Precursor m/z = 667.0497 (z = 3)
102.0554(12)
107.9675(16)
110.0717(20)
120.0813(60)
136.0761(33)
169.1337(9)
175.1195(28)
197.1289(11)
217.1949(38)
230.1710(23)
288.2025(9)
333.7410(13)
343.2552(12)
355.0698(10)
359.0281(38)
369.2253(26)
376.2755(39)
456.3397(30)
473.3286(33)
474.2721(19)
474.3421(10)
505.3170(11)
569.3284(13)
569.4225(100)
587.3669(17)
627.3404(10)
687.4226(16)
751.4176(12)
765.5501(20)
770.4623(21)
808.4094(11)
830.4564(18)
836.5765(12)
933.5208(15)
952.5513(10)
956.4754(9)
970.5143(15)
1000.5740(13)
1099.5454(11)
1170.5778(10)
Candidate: [+229.1629]-LLIPVAEGM[+15.9949]NEIWLR
Confidence: 0.99
PTMs: a TMT 6/10/11-plex tag on the N-terminus and oxidation on M9; Formula: C89[13C]4H152N21[15N]O24S; Mass error: +4.9 ppm; Explained intensity: 35%; Bond coverage: 9 of 14; Species: Rattus norvegicus; Residues the ladder does not order: P4-V5, E7-M9, N10-E11, I12-W13
What each peak is: 102.0554 E immonium; 175.1195 y1; 230.1710 whole tag; 288.2025 y2; 343.2552 b1; 456.3397 b2; 569.4225 b3; 587.3669 y4; 765.5501 b5; 830.4564 y6; 836.5765 b6; 970.5143 y8-CH4SO

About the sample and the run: The origin of the sample is Rattus norvegicus. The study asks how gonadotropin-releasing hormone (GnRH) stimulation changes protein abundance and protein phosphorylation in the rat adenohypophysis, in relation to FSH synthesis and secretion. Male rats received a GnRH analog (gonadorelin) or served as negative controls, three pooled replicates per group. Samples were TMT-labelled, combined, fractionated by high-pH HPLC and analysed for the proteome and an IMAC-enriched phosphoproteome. The proteins had been digested by trypsin. The spectra come from Q Exactive HF, and fragmentation was by HCD.